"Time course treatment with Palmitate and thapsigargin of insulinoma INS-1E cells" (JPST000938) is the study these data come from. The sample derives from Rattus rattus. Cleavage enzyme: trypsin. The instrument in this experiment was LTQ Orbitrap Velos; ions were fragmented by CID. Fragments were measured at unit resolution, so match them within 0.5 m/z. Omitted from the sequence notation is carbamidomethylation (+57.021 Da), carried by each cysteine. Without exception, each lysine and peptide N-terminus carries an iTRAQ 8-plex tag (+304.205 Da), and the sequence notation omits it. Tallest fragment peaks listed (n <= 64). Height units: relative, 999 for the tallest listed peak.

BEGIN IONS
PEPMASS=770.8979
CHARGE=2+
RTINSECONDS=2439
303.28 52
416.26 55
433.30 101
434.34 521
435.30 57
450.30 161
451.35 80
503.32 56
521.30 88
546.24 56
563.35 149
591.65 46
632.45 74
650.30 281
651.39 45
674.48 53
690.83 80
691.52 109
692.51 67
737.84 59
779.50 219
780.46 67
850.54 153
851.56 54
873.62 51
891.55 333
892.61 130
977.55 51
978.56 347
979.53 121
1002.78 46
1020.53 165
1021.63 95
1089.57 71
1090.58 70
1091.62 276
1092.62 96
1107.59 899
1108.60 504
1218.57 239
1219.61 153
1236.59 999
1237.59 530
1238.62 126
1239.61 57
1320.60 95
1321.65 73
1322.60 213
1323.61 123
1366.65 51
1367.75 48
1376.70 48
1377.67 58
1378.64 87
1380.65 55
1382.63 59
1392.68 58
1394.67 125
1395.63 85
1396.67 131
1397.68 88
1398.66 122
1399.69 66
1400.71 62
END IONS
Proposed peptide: ESEEAQIFQR
Assignment confidence: secure
PTMs: only the fixed ones | Precursor error: -1.5 ppm | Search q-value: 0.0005 | Observed mass: 1539.781 Da | Order not fixed by the main ion series: none
Peak assignments:
mz,ion
303.28,y2
450.30,y3
563.35,y4
691.52,y5
891.55,y7
1020.53,y8
1107.59,y9
434.34,b1
521.30,b2
650.30,b3
779.50,b4
850.54,b5
978.56,b6
1091.62,b7
1366.65,b9
433.30,y3-NH3
674.48,y5-NH3
873.62,y7-H2O
1089.57,y9-H2O
503.32,b2-H2O
632.45,b3-H2O
435.30,b1 isotope
651.39,b3 isotope
780.46,b4 isotope
851.56,b5 isotope
892.61,y7 isotope
979.53,b6 isotope
1021.63,y8 isotope
1092.62,b7 isotope
1108.60,y9 isotope
1367.75,b9 isotope